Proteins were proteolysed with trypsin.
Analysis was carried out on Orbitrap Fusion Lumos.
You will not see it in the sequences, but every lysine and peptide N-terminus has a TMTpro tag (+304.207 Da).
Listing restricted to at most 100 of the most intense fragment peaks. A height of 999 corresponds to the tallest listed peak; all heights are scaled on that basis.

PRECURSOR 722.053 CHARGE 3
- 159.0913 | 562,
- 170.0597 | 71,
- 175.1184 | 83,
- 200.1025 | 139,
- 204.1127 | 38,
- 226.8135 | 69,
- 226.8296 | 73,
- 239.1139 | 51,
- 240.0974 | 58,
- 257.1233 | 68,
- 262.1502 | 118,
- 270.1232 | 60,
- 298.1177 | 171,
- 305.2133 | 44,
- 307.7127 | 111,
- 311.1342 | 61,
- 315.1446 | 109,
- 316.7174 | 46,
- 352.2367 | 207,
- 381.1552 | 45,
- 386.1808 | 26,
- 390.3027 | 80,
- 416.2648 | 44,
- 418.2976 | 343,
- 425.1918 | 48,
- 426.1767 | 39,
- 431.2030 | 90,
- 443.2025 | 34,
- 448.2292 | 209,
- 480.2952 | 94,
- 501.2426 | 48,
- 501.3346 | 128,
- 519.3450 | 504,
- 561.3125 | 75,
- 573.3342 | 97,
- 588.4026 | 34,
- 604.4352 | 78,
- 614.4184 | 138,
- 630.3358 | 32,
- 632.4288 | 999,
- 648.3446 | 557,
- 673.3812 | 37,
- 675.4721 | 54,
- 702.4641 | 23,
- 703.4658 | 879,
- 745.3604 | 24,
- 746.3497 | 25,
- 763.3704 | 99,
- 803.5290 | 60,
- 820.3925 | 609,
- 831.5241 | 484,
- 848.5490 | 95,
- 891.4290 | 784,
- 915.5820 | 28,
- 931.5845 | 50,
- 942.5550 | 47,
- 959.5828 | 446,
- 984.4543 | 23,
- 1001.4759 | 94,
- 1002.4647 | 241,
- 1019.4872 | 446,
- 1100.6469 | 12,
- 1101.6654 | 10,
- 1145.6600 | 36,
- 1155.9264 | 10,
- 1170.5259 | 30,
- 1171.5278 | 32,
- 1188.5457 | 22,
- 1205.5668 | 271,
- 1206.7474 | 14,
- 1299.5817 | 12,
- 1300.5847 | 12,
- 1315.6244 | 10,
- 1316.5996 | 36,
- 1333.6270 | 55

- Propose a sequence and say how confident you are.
  ITLAQQWQAGDSIWSR
How sure: very strong, 99%

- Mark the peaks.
  b3+ (632.4288); b4+ (703.4658); y8+ (891.4290); y7+ (820.3925); imm W (159.0913); y5+ (648.3446); b2+ (519.3450); b5+ (831.5241); b6+ (959.5828); y9+ (1019.4872); b1+ (418.2976); y10+ (1205.5668); y9-NH3+ (1002.4647); y3+ (448.2292); AQ internal (200.1025); b3-H2O+ (614.4184); b2-H2O+ (501.3346); y2+ (262.1502); QW internal (315.1446); y6+ (763.3704); y9-H2O+ (1001.4759); y3-NH3+ (431.2030); y1+ (175.1184); a1+ (390.3027); a3+ (604.4352); y4+ (561.3125); QQ internal (257.1233); a5+ (803.5290); y11+ (1333.6270); a4+ (675.4721); a6+ (931.5845); y9-H2O++ (501.2426); b6-NH3+ (942.5550); whole tag (305.2133); y11-NH3+ (1316.5996); b7+ (1145.6600); QQW internal (443.2025); y5-H2O+ (630.3358); WQA internal (386.1808); y6-NH3+ (746.3497); y6-H2O+ (745.3604); y10-NH3+ (1188.5457); y11-H2O+ (1315.6244)

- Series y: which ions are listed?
  y1, y2, y3, y4, y5, y6, y7, y8, y9, y10 and y11.